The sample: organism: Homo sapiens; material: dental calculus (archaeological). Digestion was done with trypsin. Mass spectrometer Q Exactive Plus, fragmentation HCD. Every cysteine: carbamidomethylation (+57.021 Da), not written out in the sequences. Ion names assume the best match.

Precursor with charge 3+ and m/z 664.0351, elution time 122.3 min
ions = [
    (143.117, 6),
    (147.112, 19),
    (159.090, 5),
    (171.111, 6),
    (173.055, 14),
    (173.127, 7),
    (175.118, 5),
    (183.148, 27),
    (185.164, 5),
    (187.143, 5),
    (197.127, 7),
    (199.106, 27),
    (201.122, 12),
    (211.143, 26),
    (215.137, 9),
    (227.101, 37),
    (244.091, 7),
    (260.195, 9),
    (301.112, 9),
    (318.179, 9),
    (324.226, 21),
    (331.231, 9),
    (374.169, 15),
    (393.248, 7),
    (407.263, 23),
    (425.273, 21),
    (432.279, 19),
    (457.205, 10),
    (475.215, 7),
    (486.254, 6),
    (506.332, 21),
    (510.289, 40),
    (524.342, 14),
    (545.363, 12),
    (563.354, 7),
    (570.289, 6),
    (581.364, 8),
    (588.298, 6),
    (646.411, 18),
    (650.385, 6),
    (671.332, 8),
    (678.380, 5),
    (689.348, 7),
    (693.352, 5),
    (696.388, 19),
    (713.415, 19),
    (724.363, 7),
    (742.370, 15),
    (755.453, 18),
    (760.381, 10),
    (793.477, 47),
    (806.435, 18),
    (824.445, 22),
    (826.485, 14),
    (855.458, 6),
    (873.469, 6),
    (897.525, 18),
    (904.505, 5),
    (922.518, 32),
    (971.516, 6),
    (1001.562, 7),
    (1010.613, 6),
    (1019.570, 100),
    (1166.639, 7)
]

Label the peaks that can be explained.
[(1019.570, "y9"), (793.477, "y7"), (510.289, "y9 2+"), (227.101, "int. PE"), (922.518, "y8"), (199.106, "int. PE-CO"), (183.148, "a2"), (211.143, "b2"), (407.263, "b4-H2O"), (824.445, "b8"), (324.226, "b3"), (506.332, "b5-H2O"), (425.273, "b4"), (432.279, "y4"), (147.112, "y1"), (696.388, "b7"), (646.411, "y6"), (806.435, "b8-H2O"), (374.169, "int. FPE"), (524.342, "b5"), (173.055, "int. GD"), (545.363, "y5"), (201.122, "int. TV"), (331.231, "y3"), (260.195, "y2"), (301.112, "int. GDQ"), (215.137, "int. LT"), (581.364, "b6"), (1166.639, "y10"), (244.091, "int. DQ"), (475.215, "int. PEFT"), (689.348, "int. PEFTLT"), (197.127, "int. LT-H2O"), (563.354, "b6-H2O"), (173.127, "int. TV-CO"), (1001.562, "y9-H2O"), (971.516, "b9"), (588.298, "int. PEFTL"), (904.505, "y8-H2O"), (187.143, "int. LT-CO"), (678.380, "b7-H2O")]

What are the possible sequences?
* PILTVGDQFPEFTLTALK (99%)

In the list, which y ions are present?
y1, y2, y3, y4, y5, y6, y7, y8, y9 and y10.